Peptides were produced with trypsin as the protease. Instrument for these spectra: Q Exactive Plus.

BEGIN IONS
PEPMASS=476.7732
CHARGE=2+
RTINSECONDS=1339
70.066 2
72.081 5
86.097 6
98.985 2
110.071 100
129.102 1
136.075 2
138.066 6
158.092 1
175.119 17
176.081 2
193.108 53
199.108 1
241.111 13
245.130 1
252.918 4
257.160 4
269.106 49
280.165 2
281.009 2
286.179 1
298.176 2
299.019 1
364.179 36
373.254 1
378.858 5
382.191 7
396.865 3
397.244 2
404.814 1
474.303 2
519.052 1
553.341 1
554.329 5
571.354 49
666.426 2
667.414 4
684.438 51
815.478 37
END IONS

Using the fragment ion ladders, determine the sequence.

The precursor at m/z 476.7732, charge 2+, has a neutral mass of 951.532 Da.

The y series goes from the C-terminus, and its starting value is water plus a proton (19.018):
y1 175.119: +156.101 = R
y3 373.254: +198.135 = a gap consistent with V + V
y4 474.303: +101.049 = T
y5 571.354: +97.051 = P
y6 684.438: +113.084 = L/I
y7 815.478: +131.040 = M
Subtract the last y ion from the whole peptide (MH+): 137.06 = H

b ladder from the N-terminus, baseline proton = 1.007:
b2 269.106: +268.099 = a gap that fits H + M (order open)
b3 382.191: +113.085 = L/I

Sequence with mass gaps: HMLPT<gap 198.135>R. I and L are not distinguished.

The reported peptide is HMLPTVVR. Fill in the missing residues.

VV accounts for the 198.135 gap (calc. 198.137).
Peptide mass: 951.532 Da (calculated).

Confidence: very strong
Matched peaks: P immonium 70.066, V immonium 72.081, L/I immonium 86.097, H immonium 110.071, y1-NH3+ 158.092, y1+ 175.119, int PT 199.108, a2+ 241.111, int ML 245.130, y2-NH3+ 257.160, b2+ 269.106, int PTV-H2O 280.165, y5++ 286.179, int PTV 298.176, b3-H2O+ 364.179, y3+ 373.254, b3+ 382.191, int PTVV 397.244, y4+ 474.303, y5-H2O+ 553.341, y5-NH3+ 554.329, y5+ 571.354, y6-H2O+ 666.426, y6-NH3+ 667.414, y6+ 684.438, y7+ 815.478